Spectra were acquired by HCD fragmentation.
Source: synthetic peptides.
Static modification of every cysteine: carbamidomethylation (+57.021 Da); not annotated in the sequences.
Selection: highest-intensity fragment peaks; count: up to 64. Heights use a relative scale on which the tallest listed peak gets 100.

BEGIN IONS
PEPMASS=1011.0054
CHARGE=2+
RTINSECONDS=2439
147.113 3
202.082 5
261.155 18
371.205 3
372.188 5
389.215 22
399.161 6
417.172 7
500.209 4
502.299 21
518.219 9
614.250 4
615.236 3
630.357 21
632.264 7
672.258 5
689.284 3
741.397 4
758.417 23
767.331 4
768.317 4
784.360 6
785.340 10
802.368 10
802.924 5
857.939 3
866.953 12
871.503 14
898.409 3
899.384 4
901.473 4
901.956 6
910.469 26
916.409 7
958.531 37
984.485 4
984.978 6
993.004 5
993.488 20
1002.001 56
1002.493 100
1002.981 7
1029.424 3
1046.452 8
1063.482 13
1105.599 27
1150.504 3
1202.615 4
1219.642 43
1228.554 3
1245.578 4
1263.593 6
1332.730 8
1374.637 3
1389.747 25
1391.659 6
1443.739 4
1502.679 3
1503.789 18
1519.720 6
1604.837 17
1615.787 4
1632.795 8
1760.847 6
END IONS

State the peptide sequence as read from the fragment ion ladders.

The precursor at m/z 1011.0054, charge 2+, has a neutral mass of 2019.996 Da.

y-ion ladder, read starting at the C-terminus, from H2O plus a proton (19.018):
y1 147.113: +128.095 = K
y2 261.155: +114.042 = N
y3 389.215: +128.060 = Q
y4 502.299: +113.084 = L/I
y5 630.357: +128.058 = Q
y6 758.417: +128.060 = Q
y7 871.503: +113.086 = L/I
y8 958.531: +87.028 = S
y9 1105.599: +147.068 = F
y10 1219.642: +114.043 = N
y11 1332.730: +113.088 = L/I
y12 1389.747: +57.017 = G
y13 1503.789: +114.042 = N
y14 1604.837: +101.048 = T
The gap from the last y ion to the whole peptide (MH+) is 416.17, which corresponds to an unresolved gap

The b ions, taken from the N-terminus, build up from a proton (1.007):
b2 202.082: +201.075 = tentatively N + S, order unknown
b4 417.172: +215.090 = tentatively N + T, or Q + S, order unknown
b5 518.219: +101.047 = T
b6 632.264: +114.045 = N
b7 689.284: +57.020 = G
b8 802.368: +113.084 = L/I
b9 916.409: +114.041 = N
b10 1063.482: +147.073 = F
b11 1150.504: +87.022 = S
b12 1263.593: +113.089 = L/I
b13 1391.659: +128.066 = Q
b14 1519.720: +128.061 = Q
b15 1632.795: +113.075 = L/I
b16 1760.847: +128.052 = Q
From the final b ion to the full peptide (MH+, water subtracted): 242.15 = tentatively E + L/I, or K + N, order unknown

Sequence with mass gaps: [201.075 Da][215.090 Da]TNGLNFSLQQLQNK. L stands for leucine or isoleucine, which have the same mass.

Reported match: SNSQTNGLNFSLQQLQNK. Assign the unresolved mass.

201.075: SN, 201.075 by calculation
215.090: SQ, 215.091 by calculation
Calculated mass 2019.997 Da; observed 2019.996 Da.

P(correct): 0.99
Peaks accounted for:
147.113  y1
202.082  b2
261.155  y2
371.205  y3-18
372.188  y3-17
389.215  y3
399.161  b4-18
417.172  b4
500.209  b5-18
502.299  y4
518.219  b5
614.250  b6-18
615.236  b6-17
630.357  y5
632.264  b6
672.258  b7-17
689.284  b7
758.417  y6
784.360  b8-18
785.340  b8-17
802.368  b8
802.924  y14(2+)
857.939  y15-18(2+)
866.953  y15(2+)
871.503  y7
898.409  b9-18
899.384  b9-17
901.956  y16-17(2+)
910.469  y16(2+)
916.409  b9
958.531  y8
1002.001  p-18(2+)
1002.493  p-17(2+)
1046.452  b10-17
1063.482  b10
1105.599  y9
1150.504  b11
1202.615  y10-17
1219.642  y10
1245.578  b12-18
1263.593  b12
1332.730  y11
1374.637  b13-17
1389.747  y12
1391.659  b13
1502.679  b14-17
1503.789  y13
1519.720  b14
1604.837  y14
1632.795  b15
1760.847  b16